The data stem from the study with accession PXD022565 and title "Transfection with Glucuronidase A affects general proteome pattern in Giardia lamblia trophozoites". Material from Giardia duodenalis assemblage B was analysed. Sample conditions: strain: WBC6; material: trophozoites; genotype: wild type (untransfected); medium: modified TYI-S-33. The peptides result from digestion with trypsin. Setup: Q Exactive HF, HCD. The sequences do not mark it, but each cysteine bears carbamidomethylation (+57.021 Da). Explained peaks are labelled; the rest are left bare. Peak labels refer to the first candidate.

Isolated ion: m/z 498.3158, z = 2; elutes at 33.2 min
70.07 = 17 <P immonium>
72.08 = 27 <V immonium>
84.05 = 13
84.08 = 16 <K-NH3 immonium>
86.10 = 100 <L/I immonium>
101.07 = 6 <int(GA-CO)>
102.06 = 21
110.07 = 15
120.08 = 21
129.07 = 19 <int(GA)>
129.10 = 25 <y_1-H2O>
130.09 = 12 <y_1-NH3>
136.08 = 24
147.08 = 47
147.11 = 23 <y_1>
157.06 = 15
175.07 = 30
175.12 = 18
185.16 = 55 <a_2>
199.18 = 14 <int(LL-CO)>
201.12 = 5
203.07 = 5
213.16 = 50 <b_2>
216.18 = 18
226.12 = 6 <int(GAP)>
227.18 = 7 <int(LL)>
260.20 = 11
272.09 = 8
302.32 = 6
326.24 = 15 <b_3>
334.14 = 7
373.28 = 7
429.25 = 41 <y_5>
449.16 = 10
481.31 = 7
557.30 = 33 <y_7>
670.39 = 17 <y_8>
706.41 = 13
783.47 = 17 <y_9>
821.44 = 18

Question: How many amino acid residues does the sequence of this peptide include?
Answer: It contains 11 residues.

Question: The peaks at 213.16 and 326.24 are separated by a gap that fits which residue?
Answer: The observed gap, 113.08, agrees with the residue mass of leucine or isoleucine (L/I), 113.08.

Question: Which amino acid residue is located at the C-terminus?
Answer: K, that is, lysine.

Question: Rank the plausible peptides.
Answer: LVLLGAPGAGK, 99%

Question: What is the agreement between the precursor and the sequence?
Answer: We calculate m/z 498.3160, so the error is -0.5 ppm.

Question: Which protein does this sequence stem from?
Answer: Adenylate kinase (QR46_3904, A0A132NQ34), residues 71 to 81.